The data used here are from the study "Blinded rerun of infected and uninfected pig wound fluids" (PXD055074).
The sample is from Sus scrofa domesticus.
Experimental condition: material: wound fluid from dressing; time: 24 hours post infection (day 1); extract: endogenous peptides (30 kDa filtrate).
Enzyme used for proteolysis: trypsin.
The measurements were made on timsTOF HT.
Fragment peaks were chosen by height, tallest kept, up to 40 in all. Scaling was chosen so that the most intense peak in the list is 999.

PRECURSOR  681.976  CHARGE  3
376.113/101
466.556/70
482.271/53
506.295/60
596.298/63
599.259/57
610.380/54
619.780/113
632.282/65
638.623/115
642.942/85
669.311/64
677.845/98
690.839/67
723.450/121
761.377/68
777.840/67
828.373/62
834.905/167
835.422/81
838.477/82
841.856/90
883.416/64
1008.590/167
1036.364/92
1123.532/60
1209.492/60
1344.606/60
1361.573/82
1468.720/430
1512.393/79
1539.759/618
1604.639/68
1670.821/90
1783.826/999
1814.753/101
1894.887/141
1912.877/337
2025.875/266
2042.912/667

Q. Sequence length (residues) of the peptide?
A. It has 19 residues.

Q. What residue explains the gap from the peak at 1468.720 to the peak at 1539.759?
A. The peaks are 71.039 apart, matching alanine (A) with residue mass 71.037.

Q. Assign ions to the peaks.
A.
482.27 y5+
723.45 y7+ +LK
838.48 y8+ +D
1008.59 y10+ +GL
1468.72 y14+
1539.76 y15+ +A
834.91 y16++ +E
1783.83 y17+ +D
1912.88 y18+ +E
376.11 b3+ +MED
761.38 y15-H2O++
883.42 y17-H2O++

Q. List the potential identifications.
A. MEDEADSEEGLDLKGGHVI
Match confidence: near certain, 99%

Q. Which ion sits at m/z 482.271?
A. Identity of m/z 482.271: y5+ - the last 5 residues (GGHVI), charge 1+.

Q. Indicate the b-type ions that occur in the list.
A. b3.